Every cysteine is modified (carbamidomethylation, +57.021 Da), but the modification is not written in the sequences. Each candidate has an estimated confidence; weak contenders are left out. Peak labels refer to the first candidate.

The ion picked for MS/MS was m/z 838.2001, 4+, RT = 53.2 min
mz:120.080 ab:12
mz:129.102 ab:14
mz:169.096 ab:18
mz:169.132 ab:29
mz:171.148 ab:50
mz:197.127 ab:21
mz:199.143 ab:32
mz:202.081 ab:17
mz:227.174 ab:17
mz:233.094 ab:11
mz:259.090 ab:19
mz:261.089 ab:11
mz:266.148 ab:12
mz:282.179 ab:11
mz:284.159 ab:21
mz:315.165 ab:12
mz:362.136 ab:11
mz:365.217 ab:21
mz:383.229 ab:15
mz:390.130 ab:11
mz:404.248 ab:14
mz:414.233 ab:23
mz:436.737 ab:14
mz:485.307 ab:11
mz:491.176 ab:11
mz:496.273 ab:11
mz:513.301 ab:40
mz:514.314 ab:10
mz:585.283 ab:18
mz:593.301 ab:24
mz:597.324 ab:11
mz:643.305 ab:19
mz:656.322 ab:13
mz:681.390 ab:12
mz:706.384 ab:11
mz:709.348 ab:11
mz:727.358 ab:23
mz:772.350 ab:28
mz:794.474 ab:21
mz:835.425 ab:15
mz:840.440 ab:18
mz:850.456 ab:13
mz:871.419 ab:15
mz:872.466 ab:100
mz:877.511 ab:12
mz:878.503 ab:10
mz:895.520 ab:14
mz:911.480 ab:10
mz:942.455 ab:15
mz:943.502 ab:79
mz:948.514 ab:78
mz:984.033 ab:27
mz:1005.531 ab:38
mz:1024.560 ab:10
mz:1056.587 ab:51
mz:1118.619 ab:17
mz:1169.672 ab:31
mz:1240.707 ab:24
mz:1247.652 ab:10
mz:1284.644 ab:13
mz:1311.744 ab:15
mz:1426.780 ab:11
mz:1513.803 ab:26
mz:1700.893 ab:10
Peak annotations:
| m/z | ion |
|---|---|
| 404.248 | y3 |
| 872.466 | y7 |
| 436.737 | y7 2+ |
| 943.502 | y8 |
| 1056.587 | y9 |
| 1169.672 | y10 |
| 1240.707 | y11 |
| 1311.744 | y12 |
| 1426.780 | y13 |
| 1513.803 | y14 |
| 850.456 | y16 2+ |
| 948.514 | y18 2+ |
| 984.033 | y19 2+ |
| 199.143 | b2 |
| 513.301 | b5 |
| 681.390 | b7 |
| 794.474 | b8 |
| 895.520 | b9 |
| 1284.644 | b12 |
| 129.102 | y1-H2O |
| 1024.560 | y20-H2O 2+ |
| 496.273 | b5-NH3 |
| 877.511 | b9-H2O |
| 171.148 | a2 |
| 485.307 | a5 |
| 169.096 | int. PA |
| 169.132 | int. PV-CO |
| 197.127 | int. PV |
| 202.081 | int. SN |
| 227.174 | int. LL |
| 233.094 | int. TM |
| 259.090 | int. EE |
| 261.089 | int. ME |
| 266.148 | int. PVS-H2O |
| 282.179 | int. LPA |
| 284.159 | int. PVS |
| 315.165 | int. SNL |
| 362.136 | int. TME |
| 383.229 | int. PAIT |
| 390.130 | int. MEE |
| 414.233 | int. VSNL |
| 491.176 | int. TMEE |
| 585.283 | int. PVSVSD |
| 597.324 | int. PEEIK |
| 643.305 | int. PAITME |
Top candidate: VVSNLPAITMEEVAPVSVSDAALLAPEEIKEK (confidence 0.90)
PTMs: none
Chemical formula: C148H249N35O50S
Explained intensity: 77%
Backbone bonds with an ion: 18 of 31
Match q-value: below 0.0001
Protein: U3 small nucleolar ribonucleoprotein protein MPP10 (MPHOSPH10, O00566)
Order not fixed by the main ion series: S3-L5, P6-A7, M10-E12, P15-V16, S17-V18, P26-I29, K30-K32

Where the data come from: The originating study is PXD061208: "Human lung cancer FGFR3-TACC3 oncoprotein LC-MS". In terms of species, the sample is from Homo sapiens. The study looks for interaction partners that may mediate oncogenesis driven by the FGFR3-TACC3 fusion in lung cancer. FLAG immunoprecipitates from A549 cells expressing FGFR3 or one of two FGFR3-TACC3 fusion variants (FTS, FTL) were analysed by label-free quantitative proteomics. Conditions of this sample: strain: A549; material: cell lysate immunoprecipitate; extract: anti-FLAG immunoprecipitation. Peptides were generated by digestion with trypsin. The fragmentation method was HCD, and the measurements were made on Orbitrap Exploris 480.